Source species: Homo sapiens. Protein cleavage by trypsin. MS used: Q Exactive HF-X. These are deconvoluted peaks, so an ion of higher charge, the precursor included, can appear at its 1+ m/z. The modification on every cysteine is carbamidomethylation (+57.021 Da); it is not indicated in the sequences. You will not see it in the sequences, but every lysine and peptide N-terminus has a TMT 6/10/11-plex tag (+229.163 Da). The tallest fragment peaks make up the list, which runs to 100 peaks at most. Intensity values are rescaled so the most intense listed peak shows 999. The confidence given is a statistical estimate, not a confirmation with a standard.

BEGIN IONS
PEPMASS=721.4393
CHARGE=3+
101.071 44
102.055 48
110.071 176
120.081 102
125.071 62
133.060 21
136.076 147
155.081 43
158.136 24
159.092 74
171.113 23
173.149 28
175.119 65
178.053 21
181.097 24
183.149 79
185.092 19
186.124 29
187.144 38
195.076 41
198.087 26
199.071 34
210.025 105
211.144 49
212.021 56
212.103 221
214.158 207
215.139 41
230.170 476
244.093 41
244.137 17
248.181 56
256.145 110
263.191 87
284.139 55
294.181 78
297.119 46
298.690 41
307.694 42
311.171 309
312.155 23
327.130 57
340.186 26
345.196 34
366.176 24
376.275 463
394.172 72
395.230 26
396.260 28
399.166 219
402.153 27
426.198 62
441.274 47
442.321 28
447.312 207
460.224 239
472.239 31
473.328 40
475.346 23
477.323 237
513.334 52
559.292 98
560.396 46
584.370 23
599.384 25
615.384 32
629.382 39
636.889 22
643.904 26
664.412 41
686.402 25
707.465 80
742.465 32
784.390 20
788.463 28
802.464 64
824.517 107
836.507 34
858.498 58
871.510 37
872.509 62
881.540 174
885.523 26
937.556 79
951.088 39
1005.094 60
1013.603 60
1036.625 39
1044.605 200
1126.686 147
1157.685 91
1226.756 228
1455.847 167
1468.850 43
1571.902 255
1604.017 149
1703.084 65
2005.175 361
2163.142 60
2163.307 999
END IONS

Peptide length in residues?
It has 13 residues.

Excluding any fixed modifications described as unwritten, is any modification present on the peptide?
No.

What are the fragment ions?
376.275 is y(1) | 447.312 is y(2) | 560.396 is y(3) | 707.465 is y(4) | 836.507 is y(5) | 937.556 is y(6) | 1036.625 is y(7) | 1604.017 is y(10) | 1703.084 is y(11) | 345.196 is b(1) | 460.224 is b(2) | 559.292 is b(3) | 1013.603 is b(5) | 1126.686 is b(6) | 1455.847 is b(9) | 858.498 is b(11) 2+ | 312.155 is DVP internal | 102.055 is imm(E) | 120.081 is imm(F) | 230.170 is whole tag

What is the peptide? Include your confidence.
DDVPKLVTEFLAK (confidence 0.99)